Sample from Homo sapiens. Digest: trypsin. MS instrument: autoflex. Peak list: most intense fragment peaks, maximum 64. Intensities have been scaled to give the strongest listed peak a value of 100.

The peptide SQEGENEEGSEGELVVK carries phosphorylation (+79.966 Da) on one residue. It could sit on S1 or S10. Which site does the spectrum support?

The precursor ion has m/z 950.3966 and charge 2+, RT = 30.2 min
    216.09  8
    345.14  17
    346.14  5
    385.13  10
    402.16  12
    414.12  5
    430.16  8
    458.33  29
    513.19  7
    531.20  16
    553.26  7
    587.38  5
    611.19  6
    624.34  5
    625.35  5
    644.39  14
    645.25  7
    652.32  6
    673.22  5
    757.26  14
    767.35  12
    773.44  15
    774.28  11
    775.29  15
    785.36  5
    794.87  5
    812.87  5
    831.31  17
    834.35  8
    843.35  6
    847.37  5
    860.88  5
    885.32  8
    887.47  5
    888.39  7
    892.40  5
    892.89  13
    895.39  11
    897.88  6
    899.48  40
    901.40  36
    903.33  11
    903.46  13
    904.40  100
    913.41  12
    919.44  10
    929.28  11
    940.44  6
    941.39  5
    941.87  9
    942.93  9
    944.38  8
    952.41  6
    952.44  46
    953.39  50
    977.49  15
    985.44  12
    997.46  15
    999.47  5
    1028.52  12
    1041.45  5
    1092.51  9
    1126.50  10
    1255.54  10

S10, not S1, is consistent with b_3 at 345.14, b_5 at 531.20 and y_9 at 997.46. S10 carries the modification: SQEGENEEGS(+79.97)EGELVVK.

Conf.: 0.99
Matched peaks:
ion	m/z
b_2	216.09
b_3	345.14
b_4-NH3	385.13
b_4	402.16
y_4	458.33
b_5-H2O	513.19
b_5	531.20
y_5	587.38
y_6	644.39
b_6	645.25
b_7-NH3	757.26
y_7	773.44
b_7	774.28
y_15-NH3^2+	834.35
b_8-H2O	885.32
y_16-H2O^2+	897.88
y_9-H3PO4	899.48
prec-H3PO4^2+	901.40
b_8	903.33
y_8	940.44
prec-H2O^2+	941.39
prec-NH3^2+	941.87
y_9	997.46
y_10-H3PO4	1028.52
y_10	1126.50
y_11	1255.54